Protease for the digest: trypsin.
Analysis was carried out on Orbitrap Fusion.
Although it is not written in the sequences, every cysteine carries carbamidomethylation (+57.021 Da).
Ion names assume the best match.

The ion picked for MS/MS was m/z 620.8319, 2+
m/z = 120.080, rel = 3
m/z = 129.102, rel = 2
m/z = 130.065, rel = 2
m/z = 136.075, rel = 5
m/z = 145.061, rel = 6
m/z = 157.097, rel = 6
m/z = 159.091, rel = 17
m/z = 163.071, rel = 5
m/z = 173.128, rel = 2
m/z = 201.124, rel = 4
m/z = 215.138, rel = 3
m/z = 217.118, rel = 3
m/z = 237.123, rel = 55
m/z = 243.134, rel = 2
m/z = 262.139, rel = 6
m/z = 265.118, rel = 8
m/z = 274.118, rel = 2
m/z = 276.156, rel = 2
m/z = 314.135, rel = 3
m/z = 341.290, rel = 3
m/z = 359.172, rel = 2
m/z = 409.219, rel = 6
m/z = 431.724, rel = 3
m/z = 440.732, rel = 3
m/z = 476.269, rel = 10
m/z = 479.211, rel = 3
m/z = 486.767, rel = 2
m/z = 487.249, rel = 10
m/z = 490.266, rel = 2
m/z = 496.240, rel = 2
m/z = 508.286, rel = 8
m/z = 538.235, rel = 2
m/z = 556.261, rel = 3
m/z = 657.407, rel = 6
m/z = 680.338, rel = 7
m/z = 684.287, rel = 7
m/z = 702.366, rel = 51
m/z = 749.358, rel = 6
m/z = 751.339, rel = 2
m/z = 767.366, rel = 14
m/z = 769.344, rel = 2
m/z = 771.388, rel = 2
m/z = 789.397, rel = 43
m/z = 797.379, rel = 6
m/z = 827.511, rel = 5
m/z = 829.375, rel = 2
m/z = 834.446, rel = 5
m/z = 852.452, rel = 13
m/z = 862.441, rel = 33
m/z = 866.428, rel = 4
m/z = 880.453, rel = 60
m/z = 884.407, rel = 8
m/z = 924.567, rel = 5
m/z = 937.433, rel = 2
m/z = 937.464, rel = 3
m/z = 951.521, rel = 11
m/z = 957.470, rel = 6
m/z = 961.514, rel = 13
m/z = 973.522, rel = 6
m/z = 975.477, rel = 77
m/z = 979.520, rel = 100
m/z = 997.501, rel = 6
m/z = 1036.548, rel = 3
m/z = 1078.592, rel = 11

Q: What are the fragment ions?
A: b10 = 979.520, b9 = 880.453, b9-18 = 862.441, b8 = 767.366, b10-18 = 961.514, a9 = 852.452, a10 = 951.521, b11 = 1078.592, b5 = 508.286, b7 = 680.338, y2-18 = 145.061, y3 = 262.139, b8-18 = 749.358, b4 = 409.219, y2 = 163.071, b9-18^2+ = 431.724, b9^2+ = 440.732, b10^2+ = 490.266

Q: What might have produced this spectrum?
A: GTLHVGDSLVVGS (99%)

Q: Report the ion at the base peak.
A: m/z 979.520, ion b10, the first 10 residues (GTLHVGDSLV), charge 1+.

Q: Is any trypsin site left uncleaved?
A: No missed cleavages.

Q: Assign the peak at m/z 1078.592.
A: The ion b11 accounts for m/z 1078.592: the first 11 residues (GTLHVGDSLVV), charge 1+.

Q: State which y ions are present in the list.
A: y2 and y3.